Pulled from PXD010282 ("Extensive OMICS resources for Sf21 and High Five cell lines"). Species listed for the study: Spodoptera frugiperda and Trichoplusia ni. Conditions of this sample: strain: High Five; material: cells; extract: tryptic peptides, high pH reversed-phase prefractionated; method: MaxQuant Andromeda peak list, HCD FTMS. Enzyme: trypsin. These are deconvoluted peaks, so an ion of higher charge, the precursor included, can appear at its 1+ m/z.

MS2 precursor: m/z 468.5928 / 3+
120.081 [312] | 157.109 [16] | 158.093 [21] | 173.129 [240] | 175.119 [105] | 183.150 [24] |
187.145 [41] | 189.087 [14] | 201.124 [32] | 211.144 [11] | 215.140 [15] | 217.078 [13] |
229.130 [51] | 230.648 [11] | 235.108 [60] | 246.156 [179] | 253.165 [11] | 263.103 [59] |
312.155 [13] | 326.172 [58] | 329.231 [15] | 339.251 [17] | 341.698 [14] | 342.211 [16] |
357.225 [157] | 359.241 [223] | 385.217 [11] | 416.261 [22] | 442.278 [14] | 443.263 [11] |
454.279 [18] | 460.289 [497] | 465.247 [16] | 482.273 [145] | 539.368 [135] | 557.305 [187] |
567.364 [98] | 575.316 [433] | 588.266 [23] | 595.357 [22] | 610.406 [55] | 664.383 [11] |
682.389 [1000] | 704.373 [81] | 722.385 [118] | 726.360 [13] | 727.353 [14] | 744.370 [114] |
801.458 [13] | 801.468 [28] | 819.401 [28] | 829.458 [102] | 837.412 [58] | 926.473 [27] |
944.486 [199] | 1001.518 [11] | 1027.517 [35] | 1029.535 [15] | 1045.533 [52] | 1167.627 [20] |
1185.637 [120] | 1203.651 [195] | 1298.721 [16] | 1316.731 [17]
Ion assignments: 175.119 y1 +R, 246.156 y2 +A, 359.241 y3 +I, 460.289 y4 +T, 230.648 y4²⁺, 575.316 y5 +D, 722.385 y6 +F, 837.412 y7 +D, 1203.651 y10 +RPL, 1316.731 y11 +I, 201.124 b2 +SI, 357.225 b3 +R, 454.279 b4 +P, 567.364 b5 +L, 682.389 b6 +D, 341.698 b6²⁺, 829.458 b7 +F, 944.486 b8 +D, 1045.533 b9 +T, 157.109 y1-H2O, 158.093 y1-NH3, 229.130 y2-NH3, 342.211 y3-NH3, 442.278 y4-H2O, 443.263 y4-NH3, 557.305 y5-H2O, 704.373 y6-H2O, 819.401 y7-H2O, 1029.535 y9-H2O, 1185.637 y10-H2O, 1298.721 y11-H2O, 664.383 b6-H2O, 926.473 b8-H2O, 1027.517 b9-H2O, 173.129 a2, 329.231 a3, 539.368 a5, 801.468 a7, 183.150 int. PL-CO, 187.145 int. TI-CO, 211.144 int. PL, 215.140 int. TI, 235.108 int. DF-CO, 263.103 int. DF, 326.172 int. PLD, 482.273 int. RPLD, 588.266 int. PLDFD, 120.081 immonium F
Suggested sequence: SIRPLDFDTIAR [very strong]
Molecular formula: C62H102N18O19
Mass error: -0.2 ppm
Matched intensity: 93%
Backbone bonds with an ion: 11 of 11
Observed mass: 1402.757 Da